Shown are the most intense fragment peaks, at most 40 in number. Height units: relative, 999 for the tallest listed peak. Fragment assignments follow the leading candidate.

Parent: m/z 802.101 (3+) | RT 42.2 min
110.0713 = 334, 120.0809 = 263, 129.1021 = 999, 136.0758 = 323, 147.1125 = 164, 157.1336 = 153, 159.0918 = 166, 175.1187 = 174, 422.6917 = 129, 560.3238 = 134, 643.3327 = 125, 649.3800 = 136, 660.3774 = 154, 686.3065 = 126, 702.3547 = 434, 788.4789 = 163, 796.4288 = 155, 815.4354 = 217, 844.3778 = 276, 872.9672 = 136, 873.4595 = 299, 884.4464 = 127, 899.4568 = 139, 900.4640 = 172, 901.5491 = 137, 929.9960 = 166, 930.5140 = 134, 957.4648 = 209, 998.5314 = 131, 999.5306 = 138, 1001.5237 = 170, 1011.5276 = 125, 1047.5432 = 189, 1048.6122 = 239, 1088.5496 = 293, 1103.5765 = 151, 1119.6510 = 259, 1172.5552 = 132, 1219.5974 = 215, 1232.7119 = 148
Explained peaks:
- 120.0809: imm F
- 129.1021: y1-H2O
- 147.1125: y1
- 159.0918: imm W
- 422.6917: b9++
- 560.3238: y9++
- 643.3327: b13++
- 660.3774: y5
- 788.4789: y6
- 796.4288: precursor-NH3+++
- 844.3778: b9
- 872.9672: b17++
- 901.5491: y7
- 957.4648: b10
- 1048.6122: y8
- 1119.6510: y9
- 1172.5552: b12
Peptide call: KAASGDQDALSQLAFIKVDWLK, probability 0.90
PTMs: none
Explained intensity: 46%
Bond coverage: 9 of 21
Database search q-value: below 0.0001
Protein match: Sel1 domain protein repeat-containing protein (Amuc_2163, B2UPU2)
Protein positions: 175-196
Neutral mass: 2403.281 Da
Order taken from the database: K1-A9, S11-Q12, V18-L21

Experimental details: This sample is of Akkermansia muciniphila ATCC BAA-835 origin. Conditions of this sample: strain: MucT (ATCC BAA-835); material: cells; medium: basal medium; treatment: vehicle control; time: 12 h. Protein digestion was performed with trypsin. Note that the data were acquired on Orbitrap Exploris 480 with HCD fragmentation.